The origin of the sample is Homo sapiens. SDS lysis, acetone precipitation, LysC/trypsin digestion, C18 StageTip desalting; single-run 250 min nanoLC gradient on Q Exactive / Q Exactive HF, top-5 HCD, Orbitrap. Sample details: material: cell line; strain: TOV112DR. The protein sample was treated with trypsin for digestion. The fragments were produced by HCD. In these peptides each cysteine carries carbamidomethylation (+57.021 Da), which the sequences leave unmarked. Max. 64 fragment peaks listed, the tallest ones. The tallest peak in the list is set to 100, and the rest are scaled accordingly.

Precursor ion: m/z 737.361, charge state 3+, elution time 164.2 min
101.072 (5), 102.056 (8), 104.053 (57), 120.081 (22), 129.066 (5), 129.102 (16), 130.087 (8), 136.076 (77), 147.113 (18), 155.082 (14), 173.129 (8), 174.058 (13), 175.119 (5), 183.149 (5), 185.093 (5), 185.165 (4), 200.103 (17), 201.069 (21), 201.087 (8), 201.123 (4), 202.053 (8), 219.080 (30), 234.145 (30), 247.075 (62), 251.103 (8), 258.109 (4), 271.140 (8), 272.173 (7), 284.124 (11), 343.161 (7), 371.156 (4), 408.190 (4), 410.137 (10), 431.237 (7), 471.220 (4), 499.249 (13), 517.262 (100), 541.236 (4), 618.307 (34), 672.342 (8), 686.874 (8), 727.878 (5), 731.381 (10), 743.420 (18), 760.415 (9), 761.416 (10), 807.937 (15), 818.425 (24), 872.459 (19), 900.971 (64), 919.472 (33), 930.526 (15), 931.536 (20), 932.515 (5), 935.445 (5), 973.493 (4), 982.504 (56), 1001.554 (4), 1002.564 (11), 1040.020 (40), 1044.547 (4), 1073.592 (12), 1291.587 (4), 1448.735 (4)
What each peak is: 147.113 -> y1; 234.145 -> y2; 517.262 -> y5; 618.307 -> y6; 818.425 -> y8; 919.472 -> y9; 686.874 -> y13²⁺; 743.420 -> y14²⁺; 807.937 -> y15²⁺; 872.459 -> y16²⁺; 900.971 -> y17²⁺; 982.504 -> y18²⁺; 1040.020 -> y19²⁺; 247.075 -> b2; 410.137 -> b3; 541.236 -> b9²⁺; 1291.587 -> b11; 129.102 -> y1-H2O; 130.087 -> y1-NH3; 499.249 -> y5-H2O; 973.493 -> y18-H2O²⁺; 219.080 -> a2; 155.082 -> internal-PG; 173.129 -> internal-SL-CO; 185.093 -> internal-SP; 201.123 -> internal-SL; 284.124 -> internal-PGE; 371.156 -> internal-PGES; 102.056 -> immonium E; 104.053 -> immonium M; 136.076 -> immonium Y
Candidate sequences:
  MDYGEELRSPITSLTPGESK, firm, 99%
Modifications: none
Protein match: Synaptotagmin-11 (SYT11, Q9BT88)
Residues: 126-145
Species: Homo sapiens
Observed mass: 2209.061 Da
Residues the ladder does not order: R8-S9, P10-I11, S13-L14, P16-E18